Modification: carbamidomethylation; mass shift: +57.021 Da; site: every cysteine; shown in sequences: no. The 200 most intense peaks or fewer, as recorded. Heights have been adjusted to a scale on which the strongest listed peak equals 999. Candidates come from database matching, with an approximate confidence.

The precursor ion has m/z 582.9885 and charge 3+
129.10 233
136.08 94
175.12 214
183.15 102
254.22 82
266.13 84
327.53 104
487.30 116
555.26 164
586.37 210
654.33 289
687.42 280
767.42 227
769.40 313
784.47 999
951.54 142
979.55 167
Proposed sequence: KVSSAFTGGQPTVALQR
Est. probability: 90%
Also possible: -
Modifications: none
Elemental formula: C76H127N23O24
Theoretical neutral mass: 1745.9424 Da
Precursor mass error: +0.7 ppm
Backbone bonds with an ion: 5 of 16
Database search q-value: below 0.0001
Protein match: Tryptophan--tRNA ligase (trpS, A0A060HF15)
Species: Nitrososphaera viennensis
Observed mass: 1745.944 Da
Order not fixed by the main ion series: K1-Q10, A14-Q16
Annotated peaks: y1 (175.12) | y4 (487.30) | y5 (586.37) | y6 (687.42) | y7 (784.47) | y9-H2O (951.54)

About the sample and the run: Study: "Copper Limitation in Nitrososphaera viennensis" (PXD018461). Species of origin: Nitrososphaera viennensis EN76. Recorded for this sample: strain: EN76; material: cells; treatment: copper limitation (TETA chelator); time: 13 days; extract: TRIzol protein extract. Cleavage enzyme: trypsin. Run on Q Exactive Plus. Fragments with a clear isotope pattern were recalculated as singly charged ions.